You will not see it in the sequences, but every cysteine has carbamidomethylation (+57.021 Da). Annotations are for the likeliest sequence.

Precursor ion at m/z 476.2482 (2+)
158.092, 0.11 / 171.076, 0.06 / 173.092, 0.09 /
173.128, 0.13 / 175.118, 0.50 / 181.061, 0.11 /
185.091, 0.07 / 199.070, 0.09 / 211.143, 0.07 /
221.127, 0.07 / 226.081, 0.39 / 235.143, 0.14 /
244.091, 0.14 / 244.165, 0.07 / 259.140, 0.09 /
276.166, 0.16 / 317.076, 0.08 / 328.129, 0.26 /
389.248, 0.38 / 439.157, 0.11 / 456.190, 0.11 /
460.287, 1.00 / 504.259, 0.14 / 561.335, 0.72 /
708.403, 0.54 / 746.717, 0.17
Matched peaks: 175.12: y1 +R, 276.17: y2 +T, 389.25: y3 +L, 460.29: y4 +A, 561.34: y5 +T, 708.40: y6 +F, 244.09: b2 +EN, 158.09: y1-NH3, 259.14: y2-NH3, 226.08: b2-H2O, 173.09: int TA
Rank 1: ENFTALTR
Probability correct: 0.99
Modified residues: none; Formula: C41H66N12O14; Theoretical neutral mass: 950.4821 Da; Precursor mass error: -0.3 ppm; Share of listed intensity explained: 71%; Backbone bonds with an ion: 6 of 7; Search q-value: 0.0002; Neutral mass: 950.482 Da; Residues whose order the peaks leave open: E1-N2

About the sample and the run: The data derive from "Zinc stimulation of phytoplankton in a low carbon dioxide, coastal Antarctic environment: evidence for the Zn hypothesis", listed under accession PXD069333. Shipboard incubation experiments with natural coastal Antarctic phytoplankton communities tested whether zinc, iron and vitamin B12 limit growth. Seawater was amended with iron, zinc, B12, combinations, or the iron chelator desferrioxamine B, and the biomass was analysed by metaproteomics to detect zinc and iron stress proteins. Sample conditions: organism: marine phytoplankton community (marine metagenome); material: seawater particulate biomass on GFF filter; setting: coastal Antarctic surface ocean, shipboard incubation. The protease used was trypsin. For these measurements the instrument was Orbitrap Fusion.